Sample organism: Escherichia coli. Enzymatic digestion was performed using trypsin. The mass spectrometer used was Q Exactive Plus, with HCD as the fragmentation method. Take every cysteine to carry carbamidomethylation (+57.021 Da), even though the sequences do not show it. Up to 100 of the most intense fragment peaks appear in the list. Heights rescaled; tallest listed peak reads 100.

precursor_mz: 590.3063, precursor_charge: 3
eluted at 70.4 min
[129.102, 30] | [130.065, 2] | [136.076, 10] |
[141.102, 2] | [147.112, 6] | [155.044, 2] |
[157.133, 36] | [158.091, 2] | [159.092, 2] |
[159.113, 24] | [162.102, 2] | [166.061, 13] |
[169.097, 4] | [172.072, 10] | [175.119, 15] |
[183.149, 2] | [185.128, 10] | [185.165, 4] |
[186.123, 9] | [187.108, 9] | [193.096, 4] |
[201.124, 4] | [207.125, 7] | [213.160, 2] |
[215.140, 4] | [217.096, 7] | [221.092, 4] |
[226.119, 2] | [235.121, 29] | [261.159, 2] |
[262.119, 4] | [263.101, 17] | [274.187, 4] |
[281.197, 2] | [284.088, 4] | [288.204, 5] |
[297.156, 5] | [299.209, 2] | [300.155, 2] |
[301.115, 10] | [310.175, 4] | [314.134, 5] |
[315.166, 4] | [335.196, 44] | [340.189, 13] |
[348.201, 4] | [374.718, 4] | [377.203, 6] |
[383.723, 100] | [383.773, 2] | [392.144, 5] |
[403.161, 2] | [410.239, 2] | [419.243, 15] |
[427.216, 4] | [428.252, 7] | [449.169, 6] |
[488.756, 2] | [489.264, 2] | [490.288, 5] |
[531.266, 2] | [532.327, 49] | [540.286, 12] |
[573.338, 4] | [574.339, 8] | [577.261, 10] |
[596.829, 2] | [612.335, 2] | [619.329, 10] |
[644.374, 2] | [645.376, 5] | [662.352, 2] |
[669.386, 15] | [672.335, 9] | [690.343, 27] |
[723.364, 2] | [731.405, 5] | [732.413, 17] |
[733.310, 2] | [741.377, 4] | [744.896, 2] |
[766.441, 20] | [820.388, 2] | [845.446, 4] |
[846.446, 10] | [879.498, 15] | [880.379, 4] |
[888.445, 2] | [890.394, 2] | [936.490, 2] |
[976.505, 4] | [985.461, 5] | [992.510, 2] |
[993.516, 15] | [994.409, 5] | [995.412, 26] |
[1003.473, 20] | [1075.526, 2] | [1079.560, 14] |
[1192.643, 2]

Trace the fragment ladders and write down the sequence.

In neutral form, the 3+ precursor at m/z 590.3063 has a mass of 1767.897 Da.

Series: y; read from: C-terminus; start: water plus a proton (19.018):
y1 175.119: +156.101 = R
y2 288.204: +113.085 = L/I
y3 419.243: +131.039 = M
y4 532.327: +113.084 = L/I
y5 669.386: +137.059 = H
y6 766.441: +97.055 = P
y 1079.560: +313.119 = residues not identified by this step
y 1192.643: +113.083 = L/I
Subtracting the last y ion from MH+: 576.26 = residues not identified by this step

Series: b; read from: N-terminus; start: a proton (1.007):
b2 263.101: +262.094 = a gap that fits D + F, or M + M (order open)
b3 392.144: +129.043 = E
b4 449.169: +57.025 = G
b5 577.261: +128.092 = K
b6 690.343: +113.082 = L/I
b8 888.445: +198.102 = a gap that fits P + T (order open)
b9 1003.473: +115.028 = D

Sequence with mass gaps: [262.094 Da]EGKL[198.102 Da]DPHLMLR. Any L could be I.

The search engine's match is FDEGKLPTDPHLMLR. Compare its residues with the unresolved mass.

262.094: FD, 262.095 by calculation
198.102: PT, 198.100 by calculation
Calculated mass 1767.898 Da; observed 1767.897 Da.

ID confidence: 99%
What each peak is: 158.091 is y1-NH3+; 175.119 is y1+; 186.123 is GK internal; 207.125 is PH-CO internal; 235.121 is PH internal; 263.101 is b2+; 288.204 is y2+; 297.156 is EGK-H2O internal; 299.209 is GKL internal; 314.134 is PTD internal; 315.166 is EGK internal; 335.196 is y5++; 348.201 is PHL internal; 383.723 is y6++; 392.144 is b3+; 419.243 is y3+; 427.216 is LPTD internal; 428.252 is EGKL internal; 449.169 is b4+; 532.327 is y4+; 540.286 is y9++; 577.261 is b5+; 596.829 is y10++; 662.352 is a6+; 669.386 is y5+; 672.335 is b6-H2O+; 690.343 is b6+; 744.896 is y13-H2O++; 766.441 is y6+; 888.445 is b8+; 985.461 is b9-H2O+; 1003.473 is b9+; 1079.560 is y9+; 1192.643 is y10+
Another precursor seems to contribute: SVFNSAGLEVR (2+), giving 187.108 is b2+; 274.187 is y2+; 573.338 is y5+; 644.374 is y6+; 731.405 is y7+; 845.446 is y8+; 992.510 is y9+